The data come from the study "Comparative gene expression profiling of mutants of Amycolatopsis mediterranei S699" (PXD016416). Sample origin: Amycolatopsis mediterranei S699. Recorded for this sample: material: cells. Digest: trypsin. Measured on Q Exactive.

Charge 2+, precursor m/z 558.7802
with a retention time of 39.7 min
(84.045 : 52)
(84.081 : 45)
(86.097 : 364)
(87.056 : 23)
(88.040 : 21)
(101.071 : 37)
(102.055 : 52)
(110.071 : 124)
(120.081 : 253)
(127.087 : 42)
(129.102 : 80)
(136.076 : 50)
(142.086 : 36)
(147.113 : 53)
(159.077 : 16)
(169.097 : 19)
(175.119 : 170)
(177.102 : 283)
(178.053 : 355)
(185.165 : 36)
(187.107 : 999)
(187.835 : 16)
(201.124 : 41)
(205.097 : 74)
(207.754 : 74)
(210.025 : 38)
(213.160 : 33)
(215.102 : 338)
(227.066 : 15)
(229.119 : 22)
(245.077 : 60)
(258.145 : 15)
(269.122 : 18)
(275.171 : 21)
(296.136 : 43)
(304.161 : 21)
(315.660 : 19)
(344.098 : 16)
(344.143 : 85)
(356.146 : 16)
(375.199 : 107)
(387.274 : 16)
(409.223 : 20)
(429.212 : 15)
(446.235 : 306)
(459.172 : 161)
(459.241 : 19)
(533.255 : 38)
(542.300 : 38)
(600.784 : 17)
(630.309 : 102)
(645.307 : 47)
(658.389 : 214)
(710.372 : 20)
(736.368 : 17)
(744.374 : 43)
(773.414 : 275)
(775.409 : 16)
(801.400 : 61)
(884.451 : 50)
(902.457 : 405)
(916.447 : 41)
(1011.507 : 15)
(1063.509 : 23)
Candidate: DVEDVLAAER - 0.99
Elemental formula: C46H77N13O19 | Monoisotopic mass: 1115.5459 Da | Intensity explained: 63% | Bonds covered: 7 of 9 | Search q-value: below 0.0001 | Source protein: 1-deoxy-D-xylulose 5-phosphate reductoisomerase (dxr, A0A9R0NTX6) | Taxon: Amycolatopsis mediterranei | Neutral mass: 1115.546 Da
Ions assigned:
  84.045 E-H2O immonium
  86.097 L/I immonium
  88.040 a1
  102.055 E immonium
  175.119 y1
  185.165 internal VL-CO
  187.107 a2
  201.124 internal VE-CO
  213.160 internal VL
  215.102 b2
  227.066 internal ED-H2O
  229.119 internal VE
  245.077 internal ED
  304.161 y2
  344.143 b3
  375.199 y3
  429.212 y4-NH3
  446.235 y4
  459.172 b4
  658.389 y6
  773.414 y7
  884.451 y8-H2O
  902.457 y8